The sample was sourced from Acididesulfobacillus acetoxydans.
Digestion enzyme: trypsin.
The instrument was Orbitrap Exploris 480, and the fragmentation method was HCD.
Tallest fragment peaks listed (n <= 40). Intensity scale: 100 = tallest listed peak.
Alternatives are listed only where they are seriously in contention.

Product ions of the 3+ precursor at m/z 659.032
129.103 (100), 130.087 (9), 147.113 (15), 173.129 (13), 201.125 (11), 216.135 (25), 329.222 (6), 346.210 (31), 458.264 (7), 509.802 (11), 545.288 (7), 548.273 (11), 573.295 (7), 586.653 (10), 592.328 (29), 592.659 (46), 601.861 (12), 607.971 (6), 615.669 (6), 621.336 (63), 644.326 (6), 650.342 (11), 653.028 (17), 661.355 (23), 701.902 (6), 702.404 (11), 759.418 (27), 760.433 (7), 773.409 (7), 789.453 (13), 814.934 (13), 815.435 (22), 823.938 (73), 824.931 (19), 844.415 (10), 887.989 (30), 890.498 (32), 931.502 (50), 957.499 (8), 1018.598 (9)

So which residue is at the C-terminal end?
It is lysine (K).

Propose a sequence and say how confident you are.
ISKEDAEALKTKLSDAGAK
Confidence: 99%
Other candidates: none close

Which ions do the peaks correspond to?
| m/z | ion |
|---|---|
| 129.103 | y1-H2O |
| 823.938 | y16 2+ |
| 621.336 | y18 3+ |
| 931.502 | y18 2+ |
| 592.659 | y17 3+ M+1 |
| 890.498 | y9 |
| 346.210 | y4 |
| 887.989 | y17 2+ |
| 592.328 | y17 3+ |
| 759.418 | y15 2+ |
| 216.135 | int(SK) |
| 661.355 | y7 |
| 815.435 | b15 2+ |
| 653.028 | prec-H2O 3+ |
| 147.113 | y1 |
| 173.129 | a2 |
| 814.934 | y16-H2O 2+ |
| 789.453 | y8 |
| 601.861 | y12 2+ |
| 509.802 | y10 2+ |
| 548.273 | y6 |
| 201.125 | b2 |
| 844.415 | b8 |
| 130.087 | y1-NH3 |
| 1018.598 | y10 |
| 957.499 | b9 |
| 573.295 | b5 |
| 458.264 | b4 |
| 644.326 | b6 |
| 701.902 | y14 2+ |
| 329.222 | b3 |